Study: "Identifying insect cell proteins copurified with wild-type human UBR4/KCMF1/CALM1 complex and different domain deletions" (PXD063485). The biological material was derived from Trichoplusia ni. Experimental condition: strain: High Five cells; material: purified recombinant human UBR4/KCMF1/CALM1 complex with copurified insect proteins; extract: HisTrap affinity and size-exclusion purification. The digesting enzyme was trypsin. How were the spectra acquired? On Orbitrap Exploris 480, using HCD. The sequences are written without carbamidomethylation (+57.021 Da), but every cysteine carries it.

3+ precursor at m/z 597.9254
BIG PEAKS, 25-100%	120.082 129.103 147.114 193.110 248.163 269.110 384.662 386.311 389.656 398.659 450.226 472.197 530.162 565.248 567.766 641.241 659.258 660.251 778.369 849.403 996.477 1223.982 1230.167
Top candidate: HMDTSSHFANVDSDTK
Confidence: 99%
Modified residues: none
Precursor mass error: +0.8 ppm
Explained intensity: 73%
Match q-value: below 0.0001
Protein's organism: Trichoplusia ni
Fragment ions:
ion	m/z
imm. F	120.082
y1-H2O	129.103
y1	147.114
y2	248.163
b2	269.110
b7-H2O²⁺	389.656
b7²⁺	398.659
y4	450.226
b8²⁺	472.197
y5	565.248
b6-H2O	641.241
b6	659.258
y7	778.369
y8	849.403
y9	996.477